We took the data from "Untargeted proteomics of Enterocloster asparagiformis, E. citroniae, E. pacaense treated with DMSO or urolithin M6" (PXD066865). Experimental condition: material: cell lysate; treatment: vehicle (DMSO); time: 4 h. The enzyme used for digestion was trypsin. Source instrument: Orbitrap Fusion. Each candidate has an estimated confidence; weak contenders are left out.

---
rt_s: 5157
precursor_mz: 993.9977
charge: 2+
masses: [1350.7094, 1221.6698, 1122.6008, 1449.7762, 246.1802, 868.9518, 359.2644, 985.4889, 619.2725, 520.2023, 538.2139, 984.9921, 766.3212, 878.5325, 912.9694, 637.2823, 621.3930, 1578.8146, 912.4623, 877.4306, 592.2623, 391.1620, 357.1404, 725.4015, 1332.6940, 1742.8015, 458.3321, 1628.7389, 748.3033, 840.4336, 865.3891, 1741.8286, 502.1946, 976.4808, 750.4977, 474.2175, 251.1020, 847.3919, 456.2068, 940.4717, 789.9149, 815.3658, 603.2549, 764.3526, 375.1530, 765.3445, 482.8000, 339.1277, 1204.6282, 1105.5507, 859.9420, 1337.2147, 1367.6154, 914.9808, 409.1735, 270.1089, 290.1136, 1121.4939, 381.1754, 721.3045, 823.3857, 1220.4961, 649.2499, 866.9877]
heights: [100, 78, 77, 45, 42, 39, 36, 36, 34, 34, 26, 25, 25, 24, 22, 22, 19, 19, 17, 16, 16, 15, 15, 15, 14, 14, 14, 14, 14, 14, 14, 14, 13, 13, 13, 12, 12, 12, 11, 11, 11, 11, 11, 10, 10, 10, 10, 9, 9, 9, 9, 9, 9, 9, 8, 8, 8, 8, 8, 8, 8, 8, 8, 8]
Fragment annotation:
246.1802,y2
251.1020,b2
290.1136,b3-H2O
359.2644,y3
375.1530,int(SGTE)
381.1754,a4
391.1620,b4-H2O
409.1735,b4
458.3321,y4
520.2023,b5-H2O
538.2139,b5
619.2725,b6-H2O
621.3930,y5
637.2823,b6
725.4015,y12^2
748.3033,b7-H2O
765.3445,b13^2
766.3212,b7
789.9149,y13^2
840.4336,y14^2
847.3919,b8-H2O
859.9420,y15-H2O^2
865.3891,b8
868.9518,y15^2
878.5325,y7
912.4623,y16^2
912.9694,y16^2 iso1
984.9921,parent-H2O^2
985.4889,parent-NH3^2
1122.6008,y9
1204.6282,y10-NH3
1220.4961,b11-H2O
1221.6698,y10
1332.6940,y11-H2O
1350.7094,y11
1449.7762,y12
1578.8146,y13
1628.7389,b14
1741.8286,b15
Match: YSGTEVEVEDEKYVIVK
Confidence in the match: 0.99
Modified residues: none; Error: -1.3 ppm; Intensity explained: 78%; Cleavages seen: 13 of 16; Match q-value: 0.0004; Organism: Enterocloster hominis; Measured neutral mass: 1985.981 Da; Stretches of unproven order: E9-D10, E11-K12, V16-K17